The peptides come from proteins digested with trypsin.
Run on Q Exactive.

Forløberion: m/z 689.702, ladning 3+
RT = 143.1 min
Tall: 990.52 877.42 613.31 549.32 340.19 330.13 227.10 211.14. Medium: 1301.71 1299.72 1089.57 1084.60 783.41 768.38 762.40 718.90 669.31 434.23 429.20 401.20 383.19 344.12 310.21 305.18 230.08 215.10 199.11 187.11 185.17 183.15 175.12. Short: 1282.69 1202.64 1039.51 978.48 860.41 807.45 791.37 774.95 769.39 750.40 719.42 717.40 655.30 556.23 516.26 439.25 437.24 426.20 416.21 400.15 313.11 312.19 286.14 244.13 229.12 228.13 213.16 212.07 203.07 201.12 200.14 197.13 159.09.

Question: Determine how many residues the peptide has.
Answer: 19 residues.

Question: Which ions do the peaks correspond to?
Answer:
| m/z | ion |
|---|---|
| 305.18 | y3 |
| 434.23 | y4 |
| 762.40 | y7 |
| 877.42 | y8 |
| 990.52 | y9 |
| 1089.57 | y10 |
| 1299.72 | y12 |
| 215.10 | b2 |
| 330.13 | b3 |
| 429.20 | b4 |
| 655.30 | b6 |
| 768.38 | b7 |
| 200.14 | y2-H2O |
| 201.12 | y2-NH3 |
| 416.21 | y4-H2O |
| 860.41 | y8-NH3 |
| 1282.69 | y12-NH3 |
| 187.11 | a2 |
| 401.20 | a4 |
| 310.21 | int(PLV) |
| 340.19 | int(PEI) |
| 437.24 | int(PEIP) |
| 439.25 | int(VPEI) |

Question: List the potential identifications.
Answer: VDDVPEIPLVLDNTLESAK - firm

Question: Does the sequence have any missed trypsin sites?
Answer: Missed cleavages: none.

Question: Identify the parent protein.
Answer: RL4e, ribosomal protein 4e 60S large ribosomal subunit (RL4e, B8C239, Thalassiosira pseudonana), residues 142 to 160.

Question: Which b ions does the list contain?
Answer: b2, b3, b4, b6 and b7.